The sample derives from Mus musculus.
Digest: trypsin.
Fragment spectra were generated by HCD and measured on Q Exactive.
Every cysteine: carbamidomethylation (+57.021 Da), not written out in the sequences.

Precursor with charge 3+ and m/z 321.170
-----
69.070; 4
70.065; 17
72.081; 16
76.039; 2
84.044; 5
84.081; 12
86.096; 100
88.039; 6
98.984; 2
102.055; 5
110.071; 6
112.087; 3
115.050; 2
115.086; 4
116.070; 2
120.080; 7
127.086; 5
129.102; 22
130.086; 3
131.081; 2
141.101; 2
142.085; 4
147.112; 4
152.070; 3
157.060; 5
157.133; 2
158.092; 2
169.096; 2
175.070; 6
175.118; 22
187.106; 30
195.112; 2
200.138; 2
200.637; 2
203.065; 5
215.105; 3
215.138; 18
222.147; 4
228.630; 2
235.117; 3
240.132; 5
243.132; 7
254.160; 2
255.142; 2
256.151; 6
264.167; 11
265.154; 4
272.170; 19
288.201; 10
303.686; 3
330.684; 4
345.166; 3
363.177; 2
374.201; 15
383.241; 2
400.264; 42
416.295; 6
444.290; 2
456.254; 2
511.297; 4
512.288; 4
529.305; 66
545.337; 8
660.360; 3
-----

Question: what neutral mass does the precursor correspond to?
The calculation (m/z − 1.00728) × 3 returns 960.488 Da.

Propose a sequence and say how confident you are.
DVSDEKLR
Confidence in the match: 99%

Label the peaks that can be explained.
{"175.118": "y1", "288.201": "y2", "416.295": "y3", "545.337": "y4", "660.360": "y5", "330.684": "y5^2+", "374.201": "y6^2+", "158.092": "y1-NH3", "200.138": "y3-NH3^2+", "264.167": "y4-H2O^2+", "88.039": "a1", "187.106": "a2", "175.070": "int(SD-CO)", "203.065": "int(SD)", "72.081": "imm V", "84.044": "imm E-H2O", "84.081": "imm K-NH3", "86.096": "imm L/I", "102.055": "imm E", "112.087": "imm R-NH3"}

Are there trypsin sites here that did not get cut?
1 altogether: after K6.